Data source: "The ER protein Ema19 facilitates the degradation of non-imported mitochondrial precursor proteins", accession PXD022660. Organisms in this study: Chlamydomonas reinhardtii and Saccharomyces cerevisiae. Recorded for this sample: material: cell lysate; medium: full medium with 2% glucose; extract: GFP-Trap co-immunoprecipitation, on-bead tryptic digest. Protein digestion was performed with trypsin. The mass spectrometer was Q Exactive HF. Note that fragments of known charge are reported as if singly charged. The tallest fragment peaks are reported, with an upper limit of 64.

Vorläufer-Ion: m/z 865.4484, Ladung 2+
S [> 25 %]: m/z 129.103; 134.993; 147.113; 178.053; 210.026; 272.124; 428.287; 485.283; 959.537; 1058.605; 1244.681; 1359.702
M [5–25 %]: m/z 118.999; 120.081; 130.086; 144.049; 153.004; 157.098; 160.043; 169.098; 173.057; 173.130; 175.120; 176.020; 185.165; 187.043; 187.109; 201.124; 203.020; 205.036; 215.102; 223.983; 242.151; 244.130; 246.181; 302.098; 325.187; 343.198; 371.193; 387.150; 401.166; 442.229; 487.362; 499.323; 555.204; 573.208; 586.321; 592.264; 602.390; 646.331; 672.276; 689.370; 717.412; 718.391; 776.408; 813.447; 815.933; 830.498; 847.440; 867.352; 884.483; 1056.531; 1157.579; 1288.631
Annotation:
* 147.113 = y1
* 246.181 = y2
* 487.362 = y4
* 602.390 = y5
* 717.412 = y6
* 830.498 = y7
* 959.537 = y8
* 1058.605 = y9
* 1244.681 = y11
* 1359.702 = y12
* 215.102 = b2
* 272.124 = b3
* 371.193 = b4
* 672.276 = b7
* 129.103 = y1-18
* 130.086 = y1-17
* 187.109 = a2
* 244.130 = a3
* 343.198 = a4
* 157.098 = internal GV
* 173.057 = internal DG
* 302.098 = internal DGE
* 387.150 = internal DGVD
* 401.166 = internal VDGE
Shortlist:
#1 VDGVDGEVELDDKLVK (near certain, 99%)
Calculated mass: 1728.8782 Da
Share of listed intensity explained: 50%
Backbone bonds with an ion: 12 of 15
Protein: Glycine--tRNA ligase 1, mitochondrial (GRS1, P38088)
Position in protein: 497-512
Organism: Saccharomyces cerevisiae